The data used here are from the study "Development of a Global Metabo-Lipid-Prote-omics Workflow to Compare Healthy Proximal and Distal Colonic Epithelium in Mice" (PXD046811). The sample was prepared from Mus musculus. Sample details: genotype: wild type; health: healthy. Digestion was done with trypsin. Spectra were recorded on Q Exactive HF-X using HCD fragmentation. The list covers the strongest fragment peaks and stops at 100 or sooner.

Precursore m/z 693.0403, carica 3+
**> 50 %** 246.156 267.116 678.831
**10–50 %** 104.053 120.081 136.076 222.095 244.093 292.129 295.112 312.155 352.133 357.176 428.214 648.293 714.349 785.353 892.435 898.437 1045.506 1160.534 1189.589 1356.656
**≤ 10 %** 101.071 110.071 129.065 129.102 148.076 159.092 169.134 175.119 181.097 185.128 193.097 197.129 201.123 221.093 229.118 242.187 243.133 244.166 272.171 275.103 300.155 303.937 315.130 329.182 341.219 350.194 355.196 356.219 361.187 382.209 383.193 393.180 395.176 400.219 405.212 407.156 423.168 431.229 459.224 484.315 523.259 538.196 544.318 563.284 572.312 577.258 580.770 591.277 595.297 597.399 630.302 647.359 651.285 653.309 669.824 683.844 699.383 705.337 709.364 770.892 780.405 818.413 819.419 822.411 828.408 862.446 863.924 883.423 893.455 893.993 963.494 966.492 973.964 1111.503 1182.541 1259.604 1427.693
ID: YQLEIKIPETYPFNPPK
Certainty: 0.90
PTMs: none
Error: +2.8 ppm
Cleavages seen: 8 of 16
Taxon: Mus musculus
Measured neutral mass: 2076.099 Da
Order taken from the database: Y1-Q2, E4-I7, P8-E9, P12-N14, P16-K17
Fragment matches: 244.17 y2+, 341.22 y3+, 699.38 y6+, 350.19 y6++, 862.45 y7+, 963.49 y8+, 1189.59 y10+, 595.30 y10++, 292.13 b2+, 405.21 b3+, 129.10 y1-H2O+, 275.10 b2-NH3+, 101.07 imm(Q), 120.08 imm(F), 136.08 imm(Y)